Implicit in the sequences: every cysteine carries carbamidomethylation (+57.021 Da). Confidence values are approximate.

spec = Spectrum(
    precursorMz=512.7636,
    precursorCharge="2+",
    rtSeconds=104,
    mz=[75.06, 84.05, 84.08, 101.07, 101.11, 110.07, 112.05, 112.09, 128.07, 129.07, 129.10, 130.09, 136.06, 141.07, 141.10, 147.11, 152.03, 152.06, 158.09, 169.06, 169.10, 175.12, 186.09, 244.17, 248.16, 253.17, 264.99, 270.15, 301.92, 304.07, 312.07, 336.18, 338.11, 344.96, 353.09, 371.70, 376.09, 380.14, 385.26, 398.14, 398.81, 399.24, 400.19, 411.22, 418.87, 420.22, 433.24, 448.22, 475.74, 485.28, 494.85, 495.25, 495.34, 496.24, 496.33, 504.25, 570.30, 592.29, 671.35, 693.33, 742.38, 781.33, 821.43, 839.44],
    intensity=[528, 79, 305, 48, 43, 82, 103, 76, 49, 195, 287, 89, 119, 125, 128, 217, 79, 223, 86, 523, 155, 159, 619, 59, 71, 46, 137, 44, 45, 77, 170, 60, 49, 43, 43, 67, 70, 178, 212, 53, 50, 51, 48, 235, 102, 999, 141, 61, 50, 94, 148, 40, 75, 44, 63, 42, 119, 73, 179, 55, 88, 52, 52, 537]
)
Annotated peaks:
  84.05 imm Q-NH3
  84.08 imm K-NH3
  101.07 imm Q
  101.11 imm K
  110.07 imm H
  129.10 y1-H2O
  130.09 y1-NH3
  141.10 internal PA-CO
  147.11 y1
  158.09 a2
  169.06 b2-NH3
  169.10 internal PA
  186.09 b2
  248.16 y2
  270.15 internal PAT
  336.18 y6(2+)
  371.70 y7(2+)
  411.22 y8-H2O(2+)
  420.22 y8(2+)
  433.24 y4
  475.74 y9-NH3(2+)
  504.25 prec-NH3(2+)
  570.30 y5
  592.29 b6
  671.35 y6
  742.38 y7
  821.43 y8-H2O
  839.44 y8
Candidate: GQPATHGQTK (confident, 99%)
Mods: none | Calculated monoisotopic mass: 1023.5098 Da | Precursor mass error: +2.8 ppm | Bond coverage: 7 of 9 | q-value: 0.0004 | Source protein: Large ribosomal subunit protein uL3m (MRPL3, P09001) | Taxon: Homo sapiens | Measured neutral mass: 1023.513 Da | Residues the ladder does not order: G1-Q2, G7-Q8

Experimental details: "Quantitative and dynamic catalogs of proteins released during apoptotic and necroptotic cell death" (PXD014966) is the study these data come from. The material is from Homo sapiens. Sample details: treatment: vehicle (DMSO); time: 7 h; method: label-free. Enzyme used for proteolysis: trypsin. Fragmented using HCD.